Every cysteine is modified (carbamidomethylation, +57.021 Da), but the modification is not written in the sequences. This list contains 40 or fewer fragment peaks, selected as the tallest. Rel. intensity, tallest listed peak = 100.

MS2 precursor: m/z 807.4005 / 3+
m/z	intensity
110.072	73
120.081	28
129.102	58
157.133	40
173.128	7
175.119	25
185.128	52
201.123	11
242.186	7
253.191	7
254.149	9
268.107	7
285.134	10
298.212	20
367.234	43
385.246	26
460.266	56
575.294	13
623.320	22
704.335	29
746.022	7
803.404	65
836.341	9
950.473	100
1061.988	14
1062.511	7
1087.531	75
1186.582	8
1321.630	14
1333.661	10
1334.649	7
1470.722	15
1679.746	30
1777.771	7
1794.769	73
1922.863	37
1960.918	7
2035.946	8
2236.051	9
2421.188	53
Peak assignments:
H immonium 110.072
F immonium 120.081
a2 157.133
int(LS-CO) 173.128
y1 175.119
b2 185.128
int(LS) 201.123
int(LK) 242.186
int(FH) 285.134
b3 298.212
b4-H2O 367.234
b4 385.246
y3 460.266
y4 575.294
y5 704.335
y19(3+) 746.022
y6 803.404
y7 950.473
y18(2+) 1061.988
y8 1087.531
y10 1321.630
b13 1333.661
b14 1470.722
y14 1679.746
y15 1794.769
y16 1922.863
b18 1960.918
y17 2035.946
y19 2236.051
Peptide: ALLSLKDGADDSFHFVEDWVR
Estimated confidence: 0.99
Mass error: -0.5 ppm | Intensity explained: 82% | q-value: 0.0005 | From protein: Carbonic anhydrase (LOC100834303, A0A0Q3GCH7) | Residues: 185-205 | Protein's organism: Brachypodium distachyon | Residues the ladder does not order: A1-L2, G8-D11, S12-F13, W19-V20

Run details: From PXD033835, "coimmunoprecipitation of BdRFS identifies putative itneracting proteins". The sample derives from Brachypodium distachyon. Sample conditions: material: leaf; health: healthy; extract: co-immunoprecipitation eluate, in-gel trypsin digest. The proteins had been digested by trypsin. The instrument used was Q Exactive HF. Fragment peaks have been charge-reduced to 1+ wherever their charge could be determined.